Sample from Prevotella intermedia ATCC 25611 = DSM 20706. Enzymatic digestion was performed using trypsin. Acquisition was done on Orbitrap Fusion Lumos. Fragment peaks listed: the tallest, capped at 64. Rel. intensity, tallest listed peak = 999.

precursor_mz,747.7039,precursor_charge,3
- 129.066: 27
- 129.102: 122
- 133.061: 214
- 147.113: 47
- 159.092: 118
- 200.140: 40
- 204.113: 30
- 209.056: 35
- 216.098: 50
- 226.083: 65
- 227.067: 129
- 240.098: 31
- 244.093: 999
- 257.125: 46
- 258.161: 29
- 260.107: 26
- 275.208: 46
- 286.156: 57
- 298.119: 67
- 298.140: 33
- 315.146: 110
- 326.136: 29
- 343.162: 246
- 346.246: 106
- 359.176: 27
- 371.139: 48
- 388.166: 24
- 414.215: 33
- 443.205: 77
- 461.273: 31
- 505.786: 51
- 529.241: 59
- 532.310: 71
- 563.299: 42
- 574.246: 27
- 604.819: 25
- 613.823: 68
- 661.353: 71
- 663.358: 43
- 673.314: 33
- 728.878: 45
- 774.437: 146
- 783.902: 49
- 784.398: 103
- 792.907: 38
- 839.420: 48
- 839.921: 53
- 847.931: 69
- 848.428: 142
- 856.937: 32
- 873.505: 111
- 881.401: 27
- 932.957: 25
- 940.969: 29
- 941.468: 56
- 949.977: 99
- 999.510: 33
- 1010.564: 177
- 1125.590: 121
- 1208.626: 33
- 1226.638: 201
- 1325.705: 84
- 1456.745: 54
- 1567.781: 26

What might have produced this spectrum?
DQVWQQMVTN[+0.9840]HVLEADAKK
How sure: confident, 99%

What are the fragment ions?
147.113 y1, 275.208 y2, 346.246 y3, 461.273 y4, 532.310 y5, 661.353 y6, 774.437 y7, 873.505 y8, 1010.564 y9, 505.786 y9++, 1125.590 y10, 563.299 y10++, 1226.638 y11, 613.823 y11++, 1325.705 y12, 663.358 y12++, 1456.745 y13, 728.878 y13++, 792.907 y14++, 856.937 y15++, 949.977 y16++, 999.510 y17++, 244.093 b2, 343.162 b3, 529.241 b4, 129.102 y1-H2O, 1208.626 y11-H2O, 604.819 y11-H2O++, 1567.781 y14-NH3, 783.902 y14-H2O++, 784.398 y14-NH3++, 847.931 y15-H2O++, 848.428 y15-NH3++, 940.969 y16-H2O++, 941.468 y16-NH3++, 226.083 b2-H2O, 227.067 b2-NH3, 326.136 b3-NH3, 216.098 a2, 200.140 int. AK, 257.125 int. QQ, 258.161 int. VW-CO, 260.107 int. QM, 286.156 int. VW, 315.146 int. WQ, 359.176 int. QMV, 388.166 int. QQM, 414.215 int. QVW, 443.205 int. WQQ, 574.246 int. WQQM, 159.092 imm(W)

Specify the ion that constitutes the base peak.
m/z 244.093 represents b2, namely the first 2 residues (DQ), charge 1+.

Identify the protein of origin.
Peptidylprolyl isomerase (CUC04_10135, A0A2G9ID54), residues 88 to 106; the same sequence is also encoded elsewhere (other genes: 12).

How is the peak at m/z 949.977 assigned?
For m/z 949.977, the assignment is y16++: the last 16 residues (WQQMVTNHVLEADAKK), charge 2+.